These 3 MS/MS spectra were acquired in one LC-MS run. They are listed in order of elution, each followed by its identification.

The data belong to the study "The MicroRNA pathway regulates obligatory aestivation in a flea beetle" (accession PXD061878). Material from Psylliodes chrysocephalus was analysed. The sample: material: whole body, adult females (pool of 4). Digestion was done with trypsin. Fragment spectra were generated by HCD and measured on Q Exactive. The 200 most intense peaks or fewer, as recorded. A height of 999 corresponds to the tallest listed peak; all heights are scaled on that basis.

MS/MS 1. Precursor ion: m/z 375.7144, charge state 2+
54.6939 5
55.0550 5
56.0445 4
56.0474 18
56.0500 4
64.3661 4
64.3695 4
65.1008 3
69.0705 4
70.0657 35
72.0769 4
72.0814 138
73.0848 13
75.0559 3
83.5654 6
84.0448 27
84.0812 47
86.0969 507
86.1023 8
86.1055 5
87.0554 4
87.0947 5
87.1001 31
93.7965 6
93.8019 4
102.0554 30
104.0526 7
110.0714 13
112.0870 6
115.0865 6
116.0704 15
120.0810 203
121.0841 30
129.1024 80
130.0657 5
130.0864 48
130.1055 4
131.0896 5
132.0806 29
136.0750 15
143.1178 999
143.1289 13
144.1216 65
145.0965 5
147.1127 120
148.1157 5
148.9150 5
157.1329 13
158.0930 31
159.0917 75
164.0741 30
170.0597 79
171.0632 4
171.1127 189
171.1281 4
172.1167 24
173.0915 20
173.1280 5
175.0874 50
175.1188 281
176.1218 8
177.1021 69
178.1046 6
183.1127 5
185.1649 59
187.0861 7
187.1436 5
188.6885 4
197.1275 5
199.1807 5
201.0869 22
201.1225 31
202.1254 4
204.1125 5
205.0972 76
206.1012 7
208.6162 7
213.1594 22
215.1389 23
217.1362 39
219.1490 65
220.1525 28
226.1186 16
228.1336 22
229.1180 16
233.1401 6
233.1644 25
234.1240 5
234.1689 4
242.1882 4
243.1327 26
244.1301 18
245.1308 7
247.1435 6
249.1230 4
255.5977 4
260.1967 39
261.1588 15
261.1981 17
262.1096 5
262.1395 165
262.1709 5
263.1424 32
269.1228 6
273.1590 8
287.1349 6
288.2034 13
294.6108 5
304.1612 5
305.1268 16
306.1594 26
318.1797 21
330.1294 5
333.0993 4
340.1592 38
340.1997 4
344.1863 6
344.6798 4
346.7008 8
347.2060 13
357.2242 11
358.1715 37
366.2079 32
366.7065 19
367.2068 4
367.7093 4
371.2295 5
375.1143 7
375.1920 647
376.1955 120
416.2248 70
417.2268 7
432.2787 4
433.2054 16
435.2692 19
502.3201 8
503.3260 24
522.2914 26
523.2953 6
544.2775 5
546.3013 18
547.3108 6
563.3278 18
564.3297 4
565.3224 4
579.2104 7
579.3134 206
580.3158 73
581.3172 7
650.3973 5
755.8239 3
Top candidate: GLGFLDK via the M+1 peak, very likely, 85% or other, long shot, 15%
Mods: none
Cleavages seen: 5 of 6
Species: Psylliodes chrysocephalus
Observed mass: 749.414 Da (M+1 peak)
What each peak is:
84.0812 → imm. K-NH3
86.0969 → imm. L/I
120.0810 → imm. F
121.0841 → imm. F iso1
129.1024 → y1-H2O
130.0864 → y1-NH3
130.1055 → y1-H2O iso1
131.0896 → y1-NH3 iso1
143.1178 → a2
144.1216 → a2 iso1
147.1127 → y1
148.1157 → y1 iso1
171.1127 → b2
172.1167 → b2 iso1
177.1021 → internal-GF-CO
178.1046 → internal-GF-CO iso1
201.1225 → internal-LD-CO
202.1254 → internal-LD-CO iso1
205.0972 → internal-GF
206.1012 → internal-GF iso1
228.1336 → b3
229.1180 → internal-LD
233.1644 → internal-FL-CO
234.1689 → internal-FL-CO iso1
244.1301 → y2-H2O
245.1308 → y2-H2O iso1
261.1588 → internal-FL
262.1395 → y2
263.1424 → y2 iso1
318.1797 → internal-LGF
346.7008 → y6²⁺
347.2060 → y6²⁺ iso1
366.2079 → parent-H2O²⁺
366.7065 → parent-H2O²⁺ iso1
367.2068 → parent-H2O²⁺ iso2
433.2054 → internal-GFLD
522.2914 → y4
523.2953 → y4 iso1
579.3134 → y5
580.3158 → y5 iso1
581.3172 → y5 iso2

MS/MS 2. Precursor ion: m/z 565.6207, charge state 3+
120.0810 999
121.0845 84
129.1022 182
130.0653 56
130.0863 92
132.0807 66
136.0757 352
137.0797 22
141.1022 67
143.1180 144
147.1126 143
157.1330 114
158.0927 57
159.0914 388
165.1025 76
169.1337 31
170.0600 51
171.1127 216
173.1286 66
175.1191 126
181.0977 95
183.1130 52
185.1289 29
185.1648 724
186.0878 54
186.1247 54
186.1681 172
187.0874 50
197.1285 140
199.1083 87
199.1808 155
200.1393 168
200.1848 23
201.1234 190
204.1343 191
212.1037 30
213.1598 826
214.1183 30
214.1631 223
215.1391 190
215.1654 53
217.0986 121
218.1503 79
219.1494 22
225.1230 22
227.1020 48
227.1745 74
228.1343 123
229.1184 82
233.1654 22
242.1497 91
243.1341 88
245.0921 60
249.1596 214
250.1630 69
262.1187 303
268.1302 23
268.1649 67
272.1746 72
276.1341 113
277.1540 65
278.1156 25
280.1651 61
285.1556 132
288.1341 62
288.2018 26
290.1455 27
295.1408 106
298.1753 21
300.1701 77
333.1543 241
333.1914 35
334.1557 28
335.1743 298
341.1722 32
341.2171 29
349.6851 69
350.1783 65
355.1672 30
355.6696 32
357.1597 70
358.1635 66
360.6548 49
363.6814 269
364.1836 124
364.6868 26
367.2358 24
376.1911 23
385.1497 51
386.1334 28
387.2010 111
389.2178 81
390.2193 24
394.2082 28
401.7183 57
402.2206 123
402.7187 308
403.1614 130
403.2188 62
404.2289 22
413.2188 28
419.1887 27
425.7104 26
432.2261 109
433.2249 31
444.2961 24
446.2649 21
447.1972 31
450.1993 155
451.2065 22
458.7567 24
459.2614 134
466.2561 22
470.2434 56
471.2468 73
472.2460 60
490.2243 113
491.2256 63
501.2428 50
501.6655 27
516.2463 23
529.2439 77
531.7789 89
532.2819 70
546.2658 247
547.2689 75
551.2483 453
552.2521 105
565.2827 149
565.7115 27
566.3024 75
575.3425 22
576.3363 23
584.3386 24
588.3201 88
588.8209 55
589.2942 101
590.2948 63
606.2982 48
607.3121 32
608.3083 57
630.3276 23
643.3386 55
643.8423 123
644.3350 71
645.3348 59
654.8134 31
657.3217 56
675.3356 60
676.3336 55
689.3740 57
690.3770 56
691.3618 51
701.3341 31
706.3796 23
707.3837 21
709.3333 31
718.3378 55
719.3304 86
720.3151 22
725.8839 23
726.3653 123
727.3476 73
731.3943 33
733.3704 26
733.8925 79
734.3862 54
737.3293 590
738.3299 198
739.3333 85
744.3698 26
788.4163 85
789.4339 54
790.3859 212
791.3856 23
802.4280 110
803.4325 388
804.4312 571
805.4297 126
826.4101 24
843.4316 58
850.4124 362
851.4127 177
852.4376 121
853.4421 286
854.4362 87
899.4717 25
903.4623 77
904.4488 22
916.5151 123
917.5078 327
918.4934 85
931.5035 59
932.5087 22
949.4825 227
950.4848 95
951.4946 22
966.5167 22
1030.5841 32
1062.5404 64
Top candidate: FNAVNPTVIWTDMGK via the M+2 peak, near certain, 99%
Mods: none
Cleavages seen: 12 of 14
Species: Psylliodes chrysocephalus
Observed mass: 1693.840 Da (M+2 peak)
What each peak is:
120.0810 → imm. F
121.0845 → imm. F iso1
129.1022 → y1-H2O
130.0863 → y1-NH3
147.1126 → y1
159.0914 → imm. W
186.1247 → y2-H2O
204.1343 → y2
245.0921 → b2-NH3
262.1187 → b2
280.1651 → internal-PTV-H2O
285.1556 → internal-NAV
298.1753 → internal-PTV
333.1543 → b3
334.1557 → b3 iso1
335.1743 → y3
360.6548 → y6-NH3²⁺
385.1497 → internal-WTD-H2O
403.1614 → internal-WTD
404.2289 → a4
425.7104 → y7²⁺
432.2261 → b4
450.1993 → y4
451.2065 → y4 iso1
516.2463 → internal-IWTD
529.2439 → b5-NH3
546.2658 → b5
547.2689 → b5 iso1
551.2483 → y5
552.2521 → y5 iso1
727.3476 → b7-NH3
737.3293 → y6
738.3299 → y6 iso1
739.3333 → y6 iso2
744.3698 → b7
826.4101 → b8-NH3
843.4316 → b8
850.4124 → y7
851.4127 → y7 iso1
949.4825 → y8
950.4848 → y8 iso1
951.4946 → y8 iso2

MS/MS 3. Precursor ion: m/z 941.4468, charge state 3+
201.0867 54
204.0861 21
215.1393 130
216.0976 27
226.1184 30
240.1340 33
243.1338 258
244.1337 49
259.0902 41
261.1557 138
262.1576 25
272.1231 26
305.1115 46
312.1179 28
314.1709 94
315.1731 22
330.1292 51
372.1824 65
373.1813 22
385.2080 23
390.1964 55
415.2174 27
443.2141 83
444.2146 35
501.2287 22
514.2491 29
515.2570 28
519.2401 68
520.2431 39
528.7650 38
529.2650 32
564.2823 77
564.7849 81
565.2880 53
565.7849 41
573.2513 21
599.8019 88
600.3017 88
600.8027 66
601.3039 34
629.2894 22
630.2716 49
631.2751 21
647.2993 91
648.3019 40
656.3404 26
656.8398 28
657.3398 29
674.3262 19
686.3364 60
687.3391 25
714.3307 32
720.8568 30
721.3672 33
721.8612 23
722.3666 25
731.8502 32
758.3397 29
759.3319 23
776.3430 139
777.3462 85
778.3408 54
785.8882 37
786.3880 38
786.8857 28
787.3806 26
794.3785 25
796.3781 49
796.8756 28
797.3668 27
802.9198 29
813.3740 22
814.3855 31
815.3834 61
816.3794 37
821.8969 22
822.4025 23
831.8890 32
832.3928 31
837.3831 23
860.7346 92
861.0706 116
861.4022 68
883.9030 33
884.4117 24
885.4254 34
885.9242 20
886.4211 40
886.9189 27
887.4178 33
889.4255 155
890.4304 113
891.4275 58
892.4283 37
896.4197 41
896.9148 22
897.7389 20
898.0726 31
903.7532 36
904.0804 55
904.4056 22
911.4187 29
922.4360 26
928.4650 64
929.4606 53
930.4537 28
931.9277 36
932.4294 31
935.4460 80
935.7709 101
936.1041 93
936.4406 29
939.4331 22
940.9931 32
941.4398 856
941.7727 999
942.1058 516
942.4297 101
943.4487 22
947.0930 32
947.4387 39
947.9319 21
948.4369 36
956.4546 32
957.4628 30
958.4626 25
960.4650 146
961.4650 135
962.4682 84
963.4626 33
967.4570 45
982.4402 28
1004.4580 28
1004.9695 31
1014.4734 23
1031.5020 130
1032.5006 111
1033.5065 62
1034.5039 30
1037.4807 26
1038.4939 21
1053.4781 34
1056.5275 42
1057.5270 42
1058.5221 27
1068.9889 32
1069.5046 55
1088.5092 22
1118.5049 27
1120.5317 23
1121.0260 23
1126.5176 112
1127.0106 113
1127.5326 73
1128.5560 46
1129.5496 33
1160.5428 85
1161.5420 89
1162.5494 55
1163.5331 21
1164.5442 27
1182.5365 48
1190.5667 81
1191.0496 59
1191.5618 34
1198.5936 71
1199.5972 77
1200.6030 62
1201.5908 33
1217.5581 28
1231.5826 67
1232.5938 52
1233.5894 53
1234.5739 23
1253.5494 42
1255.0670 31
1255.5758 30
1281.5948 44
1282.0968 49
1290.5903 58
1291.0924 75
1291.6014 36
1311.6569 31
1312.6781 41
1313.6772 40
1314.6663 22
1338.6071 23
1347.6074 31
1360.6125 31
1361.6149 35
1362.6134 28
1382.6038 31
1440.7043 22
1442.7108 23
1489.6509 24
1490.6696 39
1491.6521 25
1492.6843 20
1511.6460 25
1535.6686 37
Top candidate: LEAEKDELQAALEEAEAALEQEENK, carrying a sodium ion in place of a proton (+21.982 Da) at an undetermined site, very likely, 90%
Species: Psylliodes chrysocephalus
Observed mass: 2821.319 Da
What each peak is:
201.0867 → internal-EA
215.1393 → a2
243.1338 → b2
244.1337 → y2-NH3
259.0902 → internal-EE
261.1557 → y2
262.1576 → y2 iso1
272.1231 → internal-AEA
312.1179 → internal-EAE-H2O
314.1709 → b3
315.1731 → b3 iso1
330.1292 → internal-EAE
372.1824 → y3-H2O
385.2080 → internal-AALE
390.1964 → y3
415.2174 → a4
443.2141 → b4
444.2146 → b4 iso1
501.2287 → y4-H2O
519.2401 → y4
520.2431 → y4 iso1
528.7650 → b9²⁺
529.2650 → b9²⁺ iso1
564.2823 → b10²⁺
564.7849 → b10²⁺ iso1
565.2880 → b10²⁺ iso2
565.7849 → b10²⁺ iso3
599.8019 → b11²⁺
600.3017 → b11²⁺ iso1
600.8027 → b11²⁺ iso2
601.3039 → b11²⁺ iso3
629.2894 → y5-H2O
630.2716 → y5-NH3
631.2751 → y5-NH3 iso1
647.2993 → y5
648.3019 → y5 iso1
656.3404 → b12²⁺
656.8398 → b12²⁺ iso1
657.3398 → b12²⁺ iso2
686.3364 → b6
687.3391 → b6 iso1
720.8568 → b13²⁺
758.3397 → y6-H2O
776.3430 → y6
777.3462 → y6 iso1
787.3806 → a7
796.3781 → b14²⁺
796.8756 → b14²⁺ iso1
797.3668 → b7-H2O
815.3834 → b7
816.3794 → b7 iso1
831.8890 → b15²⁺
832.3928 → b15²⁺ iso1
860.7346 → y23³⁺
861.0706 → y23³⁺ iso1
861.4022 → y23³⁺ iso2
883.9030 → y16²⁺
884.4117 → y16²⁺ iso1
889.4255 → y7
890.4304 → y7 iso1
891.4275 → y7 iso2
892.4283 → y7 iso3
896.4197 → b16²⁺
896.9148 → b16²⁺ iso1
903.7532 → y24³⁺
904.0804 → y24³⁺ iso1
928.4650 → b8
929.4606 → b8 iso1
931.9277 → b17²⁺
932.4294 → b17²⁺ iso1
935.4460 → parent-H2O³⁺
939.4331 → y17-NH3²⁺
941.4398 → parent³⁺
941.7727 → parent³⁺ iso1
942.1058 → parent³⁺ iso2
943.4487 → y8-NH3
960.4650 → y8
961.4650 → y8 iso1
962.4682 → y8 iso2
967.4570 → b18²⁺
1014.4734 → y9-NH3
1031.5020 → y9
1032.5006 → y9 iso1
1033.5065 → y9 iso2
1034.5039 → y9 iso3
1056.5275 → b9
1057.5270 → b9 iso1
1058.5221 → b9 iso2
1068.9889 → y19²⁺
1088.5092 → b20²⁺
1126.5176 → y20²⁺
1127.0106 → y20²⁺ iso1
1160.5428 → y10
1161.5420 → y10 iso1
1162.5494 → y10 iso2
1190.5667 → y21²⁺
1198.5936 → b11
1199.5972 → b11 iso1
1200.6030 → b11 iso2
1231.5826 → y11
1232.5938 → y11 iso1
1233.5894 → y11 iso2
1255.0670 → y22²⁺
1255.5758 → y22²⁺ iso1
1281.5948 → b23²⁺
1282.0968 → b23²⁺ iso1
1290.5903 → y23²⁺
1291.0924 → y23²⁺ iso1
1291.6014 → y23²⁺ iso2
1338.6071 → b24²⁺
1382.6038 → y12
1440.7043 → b13
1511.6460 → y13